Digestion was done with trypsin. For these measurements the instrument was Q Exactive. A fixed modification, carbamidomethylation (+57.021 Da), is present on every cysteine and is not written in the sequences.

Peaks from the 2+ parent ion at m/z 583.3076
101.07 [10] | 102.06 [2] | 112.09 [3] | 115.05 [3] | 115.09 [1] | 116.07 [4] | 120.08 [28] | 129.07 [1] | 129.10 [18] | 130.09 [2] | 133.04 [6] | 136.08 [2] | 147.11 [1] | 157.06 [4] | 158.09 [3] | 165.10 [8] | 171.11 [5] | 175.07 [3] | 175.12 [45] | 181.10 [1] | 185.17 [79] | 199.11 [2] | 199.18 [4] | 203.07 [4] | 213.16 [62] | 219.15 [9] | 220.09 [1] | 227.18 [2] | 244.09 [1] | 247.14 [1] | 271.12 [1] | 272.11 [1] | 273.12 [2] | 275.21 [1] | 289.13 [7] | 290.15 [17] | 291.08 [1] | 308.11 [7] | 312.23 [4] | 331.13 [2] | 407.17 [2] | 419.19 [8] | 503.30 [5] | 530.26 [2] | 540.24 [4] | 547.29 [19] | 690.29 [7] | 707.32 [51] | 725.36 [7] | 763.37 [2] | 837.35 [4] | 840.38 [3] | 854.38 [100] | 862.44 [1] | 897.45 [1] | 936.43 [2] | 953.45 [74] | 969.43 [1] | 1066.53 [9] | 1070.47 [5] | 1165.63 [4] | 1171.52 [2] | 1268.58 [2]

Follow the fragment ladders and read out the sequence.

The precursor has m/z 583.3076 and charge 2+, which gives a neutral mass of 1164.601 Da.

y series from the C-terminal end, starting value H2O + H+ (19.018):
y1 175.12: +156.10 = R
y2 290.15: +115.03 = D
y3 419.19: +129.04 = E
y4 547.29: +128.10 = K
y5 707.32: +160.03 = C(+57.02)
y6 854.38: +147.06 = F
y7 953.45: +99.07 = V
y8 1066.53: +113.08 = L/I
Mass difference, last y ion to MH+: 99.08 = V

Start at 1.007 (a proton) and follow the b series from the N-terminus:
b2 213.16: +212.15 = a gap that could be L/I + V
b3 312.23: +99.07 = V

So the match is VLVFCKEDR, and its mass works out to 1164.596 Da. The mass differences alone cannot distinguish L from I.

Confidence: firm, 99%
Identified fragments: [(102.06, "imm E"), (112.09, "imm R-NH3"), (120.08, "imm F"), (133.04, "imm C(cam)"), (158.09, "y1-NH3"), (175.12, "y1"), (185.17, "a2"), (213.16, "b2"), (219.15, "internal VF-CO"), (247.14, "internal VF"), (273.12, "y2-NH3"), (289.13, "internal CK"), (290.15, "y2"), (308.11, "internal FC"), (312.23, "b3"), (407.17, "internal VFC"), (419.19, "y3"), (530.26, "y4-NH3"), (547.29, "y4"), (690.29, "y5-NH3"), (707.32, "y5"), (854.38, "y6"), (936.43, "y7-NH3"), (953.45, "y7"), (1066.53, "y8")]
Probably co-isolated: SDQFPTTEDGKSYDR, 3+, precursor 582.59. Ions: b2 203.07, b3 331.13, y4 540.24, y6 725.36, y7 840.38, y8 969.43, y9 1070.47, y10 1171.52, y11 1268.58